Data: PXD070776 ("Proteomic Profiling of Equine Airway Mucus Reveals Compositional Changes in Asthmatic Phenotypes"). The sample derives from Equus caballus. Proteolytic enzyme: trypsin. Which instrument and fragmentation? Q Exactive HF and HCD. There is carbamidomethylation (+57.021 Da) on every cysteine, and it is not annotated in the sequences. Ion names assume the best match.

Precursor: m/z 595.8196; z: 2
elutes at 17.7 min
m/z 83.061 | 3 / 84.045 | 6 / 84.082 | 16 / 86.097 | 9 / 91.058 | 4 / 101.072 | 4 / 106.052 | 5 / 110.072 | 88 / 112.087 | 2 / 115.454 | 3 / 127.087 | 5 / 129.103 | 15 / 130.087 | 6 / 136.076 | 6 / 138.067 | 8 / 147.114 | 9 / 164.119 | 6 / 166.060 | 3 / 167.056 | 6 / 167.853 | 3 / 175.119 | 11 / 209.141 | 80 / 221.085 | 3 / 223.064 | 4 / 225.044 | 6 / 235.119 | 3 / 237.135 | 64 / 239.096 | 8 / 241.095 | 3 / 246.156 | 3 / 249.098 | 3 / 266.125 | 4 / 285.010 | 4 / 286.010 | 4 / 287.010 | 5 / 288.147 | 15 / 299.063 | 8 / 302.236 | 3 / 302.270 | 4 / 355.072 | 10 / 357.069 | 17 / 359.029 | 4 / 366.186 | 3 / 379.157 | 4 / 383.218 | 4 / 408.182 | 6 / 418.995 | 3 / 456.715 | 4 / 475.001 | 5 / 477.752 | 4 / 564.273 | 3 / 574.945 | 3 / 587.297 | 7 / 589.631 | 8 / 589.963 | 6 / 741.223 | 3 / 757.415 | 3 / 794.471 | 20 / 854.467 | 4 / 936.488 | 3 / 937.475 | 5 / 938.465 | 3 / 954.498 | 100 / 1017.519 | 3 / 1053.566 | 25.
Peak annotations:
y1+: 175.119
y2+: 246.156
y3+: 383.218
y8+: 794.471
y9+: 954.498
y9++: 477.752
y10+: 1053.566
b2+: 237.135
y3-NH3+: 366.186
y9-NH3+: 937.475
b3-H2O+: 379.157
a2+: 209.141
precursor-NH3++: 587.297
L/I immonium: 86.097
H immonium: 110.072
R-NH3 immonium: 112.087
Putative peptide: HVCGGALIHAR, almost certain
Mods: only the fixed ones
Molecular formula: C50H83N19O13S
Calculated mass: 1189.6138 Da
Bond coverage: 6 of 10
Neutral mass: 1189.625 Da